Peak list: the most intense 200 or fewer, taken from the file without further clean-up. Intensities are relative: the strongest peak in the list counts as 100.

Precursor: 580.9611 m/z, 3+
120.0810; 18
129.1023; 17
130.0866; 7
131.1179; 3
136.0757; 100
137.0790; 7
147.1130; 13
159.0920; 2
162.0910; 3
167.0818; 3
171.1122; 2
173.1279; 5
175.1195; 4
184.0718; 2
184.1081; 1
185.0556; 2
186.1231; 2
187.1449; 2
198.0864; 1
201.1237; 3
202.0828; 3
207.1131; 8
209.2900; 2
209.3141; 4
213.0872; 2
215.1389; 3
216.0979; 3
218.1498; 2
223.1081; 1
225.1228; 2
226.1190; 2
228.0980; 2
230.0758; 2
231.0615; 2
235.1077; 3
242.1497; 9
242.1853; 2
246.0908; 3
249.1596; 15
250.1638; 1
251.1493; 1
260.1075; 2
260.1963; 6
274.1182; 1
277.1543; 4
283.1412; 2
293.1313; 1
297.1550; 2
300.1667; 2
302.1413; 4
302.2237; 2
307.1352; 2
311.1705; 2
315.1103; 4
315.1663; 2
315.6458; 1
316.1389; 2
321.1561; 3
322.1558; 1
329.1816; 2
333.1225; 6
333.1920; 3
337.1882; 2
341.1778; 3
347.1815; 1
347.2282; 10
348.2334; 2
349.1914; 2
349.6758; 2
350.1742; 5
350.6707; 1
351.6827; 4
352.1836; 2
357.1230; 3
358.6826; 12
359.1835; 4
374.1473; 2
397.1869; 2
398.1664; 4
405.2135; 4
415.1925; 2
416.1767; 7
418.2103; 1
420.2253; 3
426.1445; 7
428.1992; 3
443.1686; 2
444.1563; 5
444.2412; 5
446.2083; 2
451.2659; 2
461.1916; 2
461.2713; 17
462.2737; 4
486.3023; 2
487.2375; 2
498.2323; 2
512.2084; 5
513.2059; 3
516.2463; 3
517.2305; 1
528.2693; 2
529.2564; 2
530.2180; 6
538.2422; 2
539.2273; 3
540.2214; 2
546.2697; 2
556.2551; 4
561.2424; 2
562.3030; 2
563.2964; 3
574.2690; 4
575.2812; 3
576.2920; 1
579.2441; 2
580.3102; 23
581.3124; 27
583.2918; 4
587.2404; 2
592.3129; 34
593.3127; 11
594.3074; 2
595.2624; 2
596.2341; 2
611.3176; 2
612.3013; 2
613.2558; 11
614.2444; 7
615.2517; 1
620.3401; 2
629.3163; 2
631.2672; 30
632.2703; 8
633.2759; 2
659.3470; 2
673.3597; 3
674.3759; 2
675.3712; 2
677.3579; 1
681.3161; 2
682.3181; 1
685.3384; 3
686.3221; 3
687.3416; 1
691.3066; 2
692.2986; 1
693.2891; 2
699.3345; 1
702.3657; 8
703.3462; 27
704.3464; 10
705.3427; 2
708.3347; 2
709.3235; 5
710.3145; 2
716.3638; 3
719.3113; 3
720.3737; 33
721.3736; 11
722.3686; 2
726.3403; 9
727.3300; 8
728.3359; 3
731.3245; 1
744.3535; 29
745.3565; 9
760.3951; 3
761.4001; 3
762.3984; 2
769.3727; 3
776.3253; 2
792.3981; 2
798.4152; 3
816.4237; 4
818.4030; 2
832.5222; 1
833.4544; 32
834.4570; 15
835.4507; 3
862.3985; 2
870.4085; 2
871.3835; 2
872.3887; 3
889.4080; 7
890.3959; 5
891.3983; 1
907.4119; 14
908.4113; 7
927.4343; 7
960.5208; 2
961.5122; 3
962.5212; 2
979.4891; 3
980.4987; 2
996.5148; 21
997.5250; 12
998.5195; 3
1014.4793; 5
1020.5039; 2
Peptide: DN[Deamidated]GKNTLYLQMNSLK with an M+1 precursor
Est. probability: 90%
Modifications: deamidation on N2
Formula: C74H122N20O26S
Theoretical neutral mass: 1738.8560 Da
Bond coverage: 12 of 14
Measured neutral mass: 1739.861 Da (M+1 peak)
Residues the ladder does not order: D1-N2, G3-K4
Labelled peaks: y1 147.1130 | y2 260.1963 | y3 347.2282 | y4 461.2713 | y5 592.3129 | y6 720.3737 | y7 833.4544 | y8 996.5148 | b2 231.0615 | b4 416.1767 | b5 530.2180 | b6 631.2672 | b6++ 316.1389 | b7 744.3535 | b8 907.4119 | b9 1020.5039 | y1-H2O 129.1023 | y1-NH3 130.0866 | y2-H2O 242.1853 | y4-NH3 444.2412 | y5-NH3 575.2812 | y6-H2O 702.3657 | y6-NH3 703.3462 | y6-H2O++ 351.6827 | y7-NH3 816.4237 | y8-NH3 979.4891 | b4-H2O 398.1664 | b5-H2O 512.2084 | b6-H2O 613.2558 | b6-NH3 614.2444 | b6-H2O++ 307.1352 | b7-H2O 726.3403 | b7-NH3 727.3300 | b8-H2O 889.4080 | b8-NH3 890.3959 | internal-SL-CO 173.1279 | internal-NS-H2O 184.0718 | internal-GK 186.1231 | internal-TL-CO 187.1449 | internal-NT-H2O 198.0864 | internal-SL 201.1237 | internal-NS 202.0828 | internal-TL 215.1389 | internal-NT 216.0979 | internal-LQ 242.1497 | internal-MN 246.0908 | internal-LY-CO 249.1596 | internal-QM 260.1075 | internal-LY 277.1543 | internal-NSL-H2O 297.1550 | internal-GKN 300.1667 | internal-NTL-H2O 311.1705 | internal-MNS-H2O 315.1103 | internal-NSL 315.1663 | internal-NTL 329.1816 | internal-MNS 333.1225 | internal-QMN 374.1473 | internal-YLQ 405.2135 | internal-N[Deamidated]GKN 415.1925 | internal-MNSL 446.2083 | immonium Y 136.0757 | immonium Y isotope 137.0790 | internal-LY-CO isotope 250.1638 | y3 isotope 348.2334 | y6-H2O++ isotope 352.1836 | y4 isotope 462.2737 | y5 isotope 593.3127 | b6-NH3 isotope 615.2517 | b6 isotope 632.2703 | b6 2nd isotope 633.2759 | y6-NH3 isotope 704.3464 | y6 isotope 721.3736 | b7-NH3 isotope 728.3359 | b7 isotope 745.3565 | y7 isotope 834.4570 | b8-NH3 isotope 891.3983 | b8 isotope 908.4113 | y8-NH3 isotope 980.4987 | y8 isotope 997.5250 | y8 2nd isotope 998.5195

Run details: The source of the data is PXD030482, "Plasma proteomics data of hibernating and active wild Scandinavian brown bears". Derived from Ursus arctos arctos. EDTA plasma denatured with deoxycholate, reduced, alkylated, 50K MWCO filtration, permeate trypsin digested, StageTip desalted; nanoLC (C18, 60 min gradient) Q Exactive HF, data-dependent top-20 HCD, positive mode. Experimental condition: material: blood plasma (EDTA); extract: 50K MWCO filter permeate. The sample was digested using trypsin. The instrument was Q Exactive HF, and the fragmentation method was HCD.